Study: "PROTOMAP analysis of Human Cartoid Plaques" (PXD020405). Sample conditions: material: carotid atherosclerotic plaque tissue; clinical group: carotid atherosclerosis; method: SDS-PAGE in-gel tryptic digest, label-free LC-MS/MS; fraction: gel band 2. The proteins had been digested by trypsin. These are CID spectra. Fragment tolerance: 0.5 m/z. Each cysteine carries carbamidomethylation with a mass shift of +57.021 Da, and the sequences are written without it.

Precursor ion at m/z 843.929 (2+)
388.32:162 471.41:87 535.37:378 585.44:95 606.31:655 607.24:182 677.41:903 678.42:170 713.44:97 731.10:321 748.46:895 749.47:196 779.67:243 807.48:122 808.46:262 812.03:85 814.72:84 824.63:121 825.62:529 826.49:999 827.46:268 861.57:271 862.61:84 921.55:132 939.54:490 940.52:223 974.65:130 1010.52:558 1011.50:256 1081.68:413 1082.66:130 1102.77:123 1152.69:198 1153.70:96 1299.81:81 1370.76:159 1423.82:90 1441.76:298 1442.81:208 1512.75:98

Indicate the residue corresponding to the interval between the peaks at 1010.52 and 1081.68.
With a residue mass of 71.04, alanine (A) matches the gap of 71.16.

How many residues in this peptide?
16 residues in total.

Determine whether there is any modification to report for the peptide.
Yes, it is modified: formylation on the N-terminus and oxidation on M12.

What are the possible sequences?
(fo)-TPTQEQLLAAAM(ox)AAAR (prob. 90%)

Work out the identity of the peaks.
y4+ = 388.32 | y5+ = 535.37 | y6+ = 606.31 | y7+ = 677.41 | y8+ = 748.46 | y9+ = 861.57 | y10+ = 974.65 | y11+ = 1102.77 | y14++ = 731.10 | y15++ = 779.67 | b5+ = 585.44 | b6+ = 713.44 | b7+ = 826.49 | b8+ = 939.54 | b9+ = 1010.52 | b10+ = 1081.68 | b11+ = 1152.69 | b12+ = 1299.81 | b13+ = 1370.76 | b14+ = 1441.76 | b15+ = 1512.75 | b7-H2O+ = 808.46 | b8-H2O+ = 921.55 | b14-H2O+ = 1423.82 | y6+ M+1 = 607.24 | y7+ M+1 = 678.42 | y8+ M+1 = 749.47 | b7+ M+1 = 827.46 | y9+ M+1 = 862.61 | b8+ M+1 = 940.52 | b9+ M+1 = 1011.50 | b10+ M+1 = 1082.66 | b11+ M+1 = 1153.70

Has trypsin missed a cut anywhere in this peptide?
Count: 0.

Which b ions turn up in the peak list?
b5, b6, b7, b8, b9, b10, b11, b12, b13, b14 and b15.